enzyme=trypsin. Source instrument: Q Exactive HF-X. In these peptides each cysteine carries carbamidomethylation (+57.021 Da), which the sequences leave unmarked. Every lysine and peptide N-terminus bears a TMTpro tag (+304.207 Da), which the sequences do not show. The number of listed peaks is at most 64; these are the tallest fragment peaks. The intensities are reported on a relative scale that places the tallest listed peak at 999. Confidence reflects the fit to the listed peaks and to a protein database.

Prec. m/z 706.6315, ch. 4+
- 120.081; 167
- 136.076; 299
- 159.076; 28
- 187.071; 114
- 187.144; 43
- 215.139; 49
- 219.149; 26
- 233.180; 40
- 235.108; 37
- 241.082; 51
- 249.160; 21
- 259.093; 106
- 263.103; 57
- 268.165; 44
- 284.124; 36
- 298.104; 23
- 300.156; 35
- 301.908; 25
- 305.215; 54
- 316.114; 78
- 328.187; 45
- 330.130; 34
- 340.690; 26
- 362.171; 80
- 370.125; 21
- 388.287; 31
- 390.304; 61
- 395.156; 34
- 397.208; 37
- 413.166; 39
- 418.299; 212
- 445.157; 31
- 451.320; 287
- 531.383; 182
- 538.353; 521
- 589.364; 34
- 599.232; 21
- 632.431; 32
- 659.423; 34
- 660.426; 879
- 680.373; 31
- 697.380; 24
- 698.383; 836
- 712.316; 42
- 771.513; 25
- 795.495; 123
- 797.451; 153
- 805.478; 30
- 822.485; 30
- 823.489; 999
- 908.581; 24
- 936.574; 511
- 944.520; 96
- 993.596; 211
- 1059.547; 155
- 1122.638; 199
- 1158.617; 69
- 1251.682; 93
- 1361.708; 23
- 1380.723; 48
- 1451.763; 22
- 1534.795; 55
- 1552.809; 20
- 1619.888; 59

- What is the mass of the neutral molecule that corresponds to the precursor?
  2822.497 Da, calculated as (m/z − 1.00728) × 4.

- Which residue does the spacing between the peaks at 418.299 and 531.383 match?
  The peaks are 113.084 apart, matching leucine or isoleucine (L/I) with residue mass 113.084.

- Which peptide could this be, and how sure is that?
  1. IIEYIGEEEATLVDFVCSK 0.99

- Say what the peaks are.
  y1	451.320
y2	538.353
y3	698.383
y4	797.451
y5	944.520
y6	1059.547
y7	1158.617
b1	418.299
b2	531.383
b3	660.426
b4	823.489
b5	936.574
b6	993.596
b7	1122.638
b8	1251.682
b9	1380.723
b10	1451.763
b11	1552.809
y3-H2O	680.373
y3-H2O++	340.690
b4-H2O	805.478
b11-H2O	1534.795
a1	390.304
a3	632.431
a4	795.495
a5	908.581
internal GE-CO	159.076
internal GE	187.071
internal TL-CO	187.144
internal TL	215.139
internal DF-CO	235.108
internal EE-H2O	241.082
internal EE	259.093
internal DF	263.103
internal GEE-H2O	298.104
internal IGE	300.156
internal GEE	316.114
internal LVD	328.187
internal EEA	330.130
internal VDF	362.171
internal GEEE	445.157
imm. F	120.081
imm. Y	136.076
intact tag	305.215

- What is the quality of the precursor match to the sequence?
  Calculated m/z: 706.6300; error: +2.1 ppm.

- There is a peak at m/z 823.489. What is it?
  m/z 823.489 is due to b4, that is, the first 4 residues (IIEY), charge 1+.

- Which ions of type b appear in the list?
  b1, b2, b3, b4, b5, b6, b7, b8, b9, b10 and b11.

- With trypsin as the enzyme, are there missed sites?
  Count: 0.